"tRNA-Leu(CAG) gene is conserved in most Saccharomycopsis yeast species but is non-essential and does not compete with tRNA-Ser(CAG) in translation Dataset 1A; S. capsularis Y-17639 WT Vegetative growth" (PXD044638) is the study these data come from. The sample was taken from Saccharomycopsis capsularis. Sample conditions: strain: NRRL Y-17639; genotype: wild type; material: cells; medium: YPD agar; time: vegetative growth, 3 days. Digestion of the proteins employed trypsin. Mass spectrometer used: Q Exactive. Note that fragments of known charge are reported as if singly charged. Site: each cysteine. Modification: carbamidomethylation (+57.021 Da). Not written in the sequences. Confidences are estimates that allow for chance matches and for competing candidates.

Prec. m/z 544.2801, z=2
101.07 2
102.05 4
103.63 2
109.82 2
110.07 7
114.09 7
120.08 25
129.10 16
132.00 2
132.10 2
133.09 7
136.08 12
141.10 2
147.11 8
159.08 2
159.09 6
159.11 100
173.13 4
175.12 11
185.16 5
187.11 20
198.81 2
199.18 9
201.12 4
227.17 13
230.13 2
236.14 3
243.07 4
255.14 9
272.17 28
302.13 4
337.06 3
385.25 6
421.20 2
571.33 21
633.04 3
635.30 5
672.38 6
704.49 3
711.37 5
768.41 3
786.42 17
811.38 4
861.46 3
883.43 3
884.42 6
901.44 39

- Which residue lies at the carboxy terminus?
  Arginine [R].

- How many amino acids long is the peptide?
  The peptide has 9 residues.

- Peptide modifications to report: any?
  None.

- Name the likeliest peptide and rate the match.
  SVDNTWLPR
Assignment confidence: 0.99
Lower-ranked matches: none

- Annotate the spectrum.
  175.12 y(1); 272.17 y(2); 385.25 y(3); 571.33 y(4); 672.38 y(5); 786.42 y(6); 901.44 y(7); 187.11 b(2); 302.13 b(3); 255.14 y(2)-NH3; 768.41 y(6)-H2O; 883.43 y(7)-H2O; 884.42 y(7)-NH3; 159.11 a(2); 159.09 immonium W